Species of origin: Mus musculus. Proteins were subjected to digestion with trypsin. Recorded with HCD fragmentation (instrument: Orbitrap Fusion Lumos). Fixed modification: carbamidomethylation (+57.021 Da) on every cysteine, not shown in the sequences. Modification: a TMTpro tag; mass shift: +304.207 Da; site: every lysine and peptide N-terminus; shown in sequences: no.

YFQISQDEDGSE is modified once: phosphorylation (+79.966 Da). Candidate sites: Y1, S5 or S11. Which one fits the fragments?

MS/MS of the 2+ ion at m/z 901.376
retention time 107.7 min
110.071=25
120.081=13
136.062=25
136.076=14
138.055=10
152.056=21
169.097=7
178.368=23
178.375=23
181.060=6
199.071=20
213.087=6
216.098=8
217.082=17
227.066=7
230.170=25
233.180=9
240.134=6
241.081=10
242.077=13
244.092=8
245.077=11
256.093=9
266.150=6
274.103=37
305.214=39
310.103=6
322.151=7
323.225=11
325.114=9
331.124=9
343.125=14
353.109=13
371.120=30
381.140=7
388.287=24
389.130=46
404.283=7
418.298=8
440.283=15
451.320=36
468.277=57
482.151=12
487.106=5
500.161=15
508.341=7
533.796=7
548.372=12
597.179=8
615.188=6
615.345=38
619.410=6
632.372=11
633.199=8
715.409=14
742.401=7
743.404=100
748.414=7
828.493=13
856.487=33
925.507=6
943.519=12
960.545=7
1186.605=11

The site turns out to be S11: YFQISQDEDGS(+79.97)E. S11 accounts for y4 at 487.106, b5 at 943.519 and b7 at 1186.605, which S5 cannot do. The fragment evidence, b1 at 468.277, b2 at 615.345 and b3 at 743.404, agrees with S11 but not with Y1.

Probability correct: 99%
Fragment matches: Imm-F 120.081 | Imm-Y 136.076 | internal SQ 216.098 | y2-H3PO4 217.082 | internal DE-H2O 227.066 | internal QD 244.092 | internal DE 245.077 | y3-H3PO4 274.103 | whole tag 305.214 | internal SQD 331.124 | y4-H3PO4 389.130 | a1 440.283 | b1 468.277 | y4 487.106 | b2 615.345 | y6-H3PO4 633.199 | a3 715.409 | b3 743.404 | a4 828.493 | b4 856.487 | b5-H2O 925.507 | b5 943.519 | b7 1186.605